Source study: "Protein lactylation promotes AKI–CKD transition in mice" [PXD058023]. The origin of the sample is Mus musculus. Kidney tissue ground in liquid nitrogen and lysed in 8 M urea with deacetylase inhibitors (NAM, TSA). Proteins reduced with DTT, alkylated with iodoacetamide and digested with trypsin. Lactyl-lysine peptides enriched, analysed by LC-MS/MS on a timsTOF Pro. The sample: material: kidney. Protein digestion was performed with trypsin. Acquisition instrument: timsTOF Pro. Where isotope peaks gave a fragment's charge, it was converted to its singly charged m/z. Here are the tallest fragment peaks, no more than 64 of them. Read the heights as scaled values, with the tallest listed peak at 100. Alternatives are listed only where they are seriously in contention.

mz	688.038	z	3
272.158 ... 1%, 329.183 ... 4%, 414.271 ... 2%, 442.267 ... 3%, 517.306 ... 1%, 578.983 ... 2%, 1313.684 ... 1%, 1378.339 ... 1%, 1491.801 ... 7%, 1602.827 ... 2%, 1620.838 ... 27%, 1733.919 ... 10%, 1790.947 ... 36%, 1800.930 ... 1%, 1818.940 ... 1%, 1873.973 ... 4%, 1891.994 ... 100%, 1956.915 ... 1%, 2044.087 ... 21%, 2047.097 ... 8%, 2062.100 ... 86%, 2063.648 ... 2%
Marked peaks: 517.31 y9^2; 1491.80 y12 +DK[+86.0368]E; 1620.84 y13 +E; 1733.92 y14 +I; 1790.95 y15 +G; 1891.99 y16 +T; 272.16 b3 +GIT; 329.18 b4 +G; 442.27 b5 +I; 1818.94 b16; 1602.83 y13-18; 1873.97 y16-18; 1800.93 b16-18; 414.27 a5; 2062.10 parent
Proposed sequence: GITGIEDK[+86.0368]EAWHGKPLPK
Conf.: speculative
Measured neutral mass: 2061.092 Da